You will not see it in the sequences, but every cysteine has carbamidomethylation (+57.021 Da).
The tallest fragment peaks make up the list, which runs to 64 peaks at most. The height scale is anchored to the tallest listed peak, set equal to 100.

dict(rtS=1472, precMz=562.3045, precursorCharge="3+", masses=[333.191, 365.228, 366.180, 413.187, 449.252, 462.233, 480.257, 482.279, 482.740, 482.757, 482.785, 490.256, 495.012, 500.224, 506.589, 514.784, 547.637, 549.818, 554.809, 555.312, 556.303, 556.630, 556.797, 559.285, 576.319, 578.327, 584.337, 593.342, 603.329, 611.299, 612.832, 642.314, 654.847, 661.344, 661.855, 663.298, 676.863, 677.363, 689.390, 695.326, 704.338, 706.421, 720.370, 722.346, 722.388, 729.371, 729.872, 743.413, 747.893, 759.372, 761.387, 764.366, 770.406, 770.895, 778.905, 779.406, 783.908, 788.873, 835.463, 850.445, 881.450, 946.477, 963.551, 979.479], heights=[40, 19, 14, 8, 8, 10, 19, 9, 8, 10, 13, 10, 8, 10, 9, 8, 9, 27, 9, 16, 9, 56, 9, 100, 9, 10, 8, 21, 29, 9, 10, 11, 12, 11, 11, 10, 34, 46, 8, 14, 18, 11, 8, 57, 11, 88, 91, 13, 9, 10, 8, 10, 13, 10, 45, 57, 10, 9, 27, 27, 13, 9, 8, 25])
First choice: KVHDLLEKYPEWK (confidence 99%)
Mods: none | Theoretical neutral mass: 1683.8984 Da | Bond coverage: 11 of 12 | Observed mass: 1683.892 Da | Residues the ladder does not order: W12-K13
Matched peaks: 333.191 (y2); 365.228 (b3); 462.233 (y3); 480.257 (b4); 482.279 (b8++); 554.809 (b9-H2O++); 556.303 (p-H2O+++); 556.630 (p-NH3+++); 559.285 (y4); 576.319 (b5-NH3); 593.342 (b5); 603.329 (y9++); 676.863 (b11++); 677.363 (b11++ isotope); 689.390 (b6-NH3); 704.338 (y5-H2O); 706.421 (b6); 720.370 (y11-H2O++); 722.346 (y5); 729.371 (y11++); 729.872 (y11++ isotope); 761.387 (b12-NH3++); 778.905 (y12++); 779.406 (y12++ isotope); 835.463 (b7); 850.445 (y6); 963.551 (b8); 979.479 (y7)

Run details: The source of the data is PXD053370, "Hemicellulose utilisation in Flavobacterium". Derived from Flavobacterium sp. F52. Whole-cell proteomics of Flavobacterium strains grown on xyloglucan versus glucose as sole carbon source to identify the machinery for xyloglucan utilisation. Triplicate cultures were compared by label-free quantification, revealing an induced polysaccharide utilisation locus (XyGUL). For digestion, trypsin was used. Analysis was carried out on Orbitrap Fusion.